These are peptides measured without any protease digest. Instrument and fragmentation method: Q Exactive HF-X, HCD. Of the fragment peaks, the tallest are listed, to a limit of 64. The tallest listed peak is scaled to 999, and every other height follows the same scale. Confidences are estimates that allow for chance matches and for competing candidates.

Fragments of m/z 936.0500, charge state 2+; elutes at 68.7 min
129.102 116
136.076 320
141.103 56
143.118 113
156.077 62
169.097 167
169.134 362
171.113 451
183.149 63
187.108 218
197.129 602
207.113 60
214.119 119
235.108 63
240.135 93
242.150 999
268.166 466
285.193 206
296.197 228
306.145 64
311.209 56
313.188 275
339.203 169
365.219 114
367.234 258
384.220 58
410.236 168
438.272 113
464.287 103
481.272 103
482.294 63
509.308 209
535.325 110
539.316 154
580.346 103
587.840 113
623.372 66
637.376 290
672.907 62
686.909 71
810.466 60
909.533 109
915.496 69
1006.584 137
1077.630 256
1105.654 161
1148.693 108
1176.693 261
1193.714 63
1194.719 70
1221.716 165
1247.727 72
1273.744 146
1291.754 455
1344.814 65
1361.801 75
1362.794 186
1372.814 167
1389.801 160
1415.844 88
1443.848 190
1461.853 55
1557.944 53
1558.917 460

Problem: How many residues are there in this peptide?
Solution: Peptide length = 20 residues.

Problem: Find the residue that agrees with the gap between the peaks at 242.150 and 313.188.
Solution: The gap equals 71.038 and corresponds to alanine (A), which has a residue mass of 71.037.

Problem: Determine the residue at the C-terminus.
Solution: The residue is proline (P).

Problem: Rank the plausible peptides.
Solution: VAAAPVAPVARFAPAPVVAP
Confidence: almost certain

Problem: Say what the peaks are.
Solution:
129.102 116 n/a
136.076 320 n/a
141.103 56 n/a
143.118 113 a2
156.077 62 n/a
169.097 167 y2-H2O
169.134 362 n/a
171.113 451 b2
183.149 63 n/a
187.108 218 y2
197.129 602 n/a
207.113 60 n/a
214.119 119 int(AAA)
235.108 63 n/a
240.135 93 int(AAP)
242.150 999 b3
268.166 466 y3-H2O
285.193 206 a4
296.197 228 int(PVV)
306.145 64 n/a
311.209 56 n/a
313.188 275 b4
339.203 169 int(AAPV)
365.219 114 int(PVAP)
367.234 258 y4-H2O
384.220 58 n/a
410.236 168 b5
438.272 113 n/a
464.287 103 int(PVAPV)
481.272 103 n/a
482.294 63 y5
509.308 209 b6
535.325 110 int(PVAPVA)
539.316 154 n/a
580.346 103 b7
587.840 113 n/a
623.372 66 n/a
637.376 290 n/a
672.907 62 n/a
686.909 71 n/a
810.466 60 n/a
909.533 109 n/a
915.496 69 n/a
1006.584 137 n/a
1077.630 256 n/a
1105.654 161 n/a
1148.693 108 n/a
1176.693 261 n/a
1193.714 63 a13
1194.719 70 a13 isotope
1221.716 165 b13
1247.727 72 n/a
1273.744 146 n/a
1291.754 455 y13
1344.814 65 n/a
1361.801 75 a15
1362.794 186 y14
1372.814 167 n/a
1389.801 160 b15
1415.844 88 n/a
1443.848 190 n/a
1461.853 55 y15
1557.944 53 n/a
1558.917 460 y16

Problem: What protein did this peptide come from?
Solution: Uncharacterized protein (HERILL_LOCUS13490, A0A7R8Z003), residues 79 to 98.

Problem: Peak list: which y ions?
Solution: y2, y5, y13, y14, y15 and y16.

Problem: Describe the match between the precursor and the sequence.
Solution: theoretical_mz=936.0487; error=+1.4 ppm.